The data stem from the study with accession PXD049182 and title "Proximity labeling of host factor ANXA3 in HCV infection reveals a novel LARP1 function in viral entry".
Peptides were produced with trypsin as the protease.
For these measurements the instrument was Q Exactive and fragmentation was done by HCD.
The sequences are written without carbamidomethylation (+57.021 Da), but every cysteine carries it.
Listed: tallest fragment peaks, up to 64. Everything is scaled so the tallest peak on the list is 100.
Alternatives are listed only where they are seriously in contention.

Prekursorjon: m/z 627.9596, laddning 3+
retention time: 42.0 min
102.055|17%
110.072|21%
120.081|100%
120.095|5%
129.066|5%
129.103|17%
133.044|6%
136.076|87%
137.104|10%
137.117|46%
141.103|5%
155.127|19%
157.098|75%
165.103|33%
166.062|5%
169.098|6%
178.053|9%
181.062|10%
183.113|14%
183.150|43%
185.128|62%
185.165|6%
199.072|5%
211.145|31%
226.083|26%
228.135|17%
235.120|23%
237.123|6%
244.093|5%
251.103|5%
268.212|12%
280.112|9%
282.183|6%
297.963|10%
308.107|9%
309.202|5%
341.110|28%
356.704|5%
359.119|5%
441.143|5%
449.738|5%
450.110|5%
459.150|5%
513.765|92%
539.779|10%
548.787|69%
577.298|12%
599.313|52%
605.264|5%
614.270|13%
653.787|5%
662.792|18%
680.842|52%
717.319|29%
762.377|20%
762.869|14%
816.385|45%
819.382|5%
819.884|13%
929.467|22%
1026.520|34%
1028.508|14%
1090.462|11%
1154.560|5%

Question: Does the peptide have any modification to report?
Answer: Yes, the peptide bears a heavy SILAC label on R12 and a heavy SILAC label on R15.

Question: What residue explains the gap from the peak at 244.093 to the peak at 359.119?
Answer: The gap amounts to 115.026; the matching residue is aspartate (D) at residue mass 115.027.

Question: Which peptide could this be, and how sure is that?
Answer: ENDYYTPTGEFR[+10.0083]VDR[+10.0083] 99%

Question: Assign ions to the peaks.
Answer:
185.128: y1
356.704: y5++
449.738: y7++
548.787: y9++
599.313: y10++
680.842: y11++
762.377: y12++
819.884: y13++
244.093: b2
359.119: b3
539.779: y9-H2O++
226.083: b2-H2O
341.110: b3-H2O
102.055: a1
120.081: immonium F
136.076: immonium Y

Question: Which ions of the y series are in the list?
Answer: y1, y5, y7, y9, y10, y11, y12 and y13.

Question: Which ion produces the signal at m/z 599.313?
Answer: Peak m/z 599.313 -> y10++: the last 10 residues (TPTGEFRVDR), charge 2+.

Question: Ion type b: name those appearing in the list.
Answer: b2 and b3.

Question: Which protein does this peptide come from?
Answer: Dolichyl-diphosphooligosaccharide--protein glycosyltransferase subunit STT3A (STT3A, P46977, Homo sapiens), residues 614 to 628.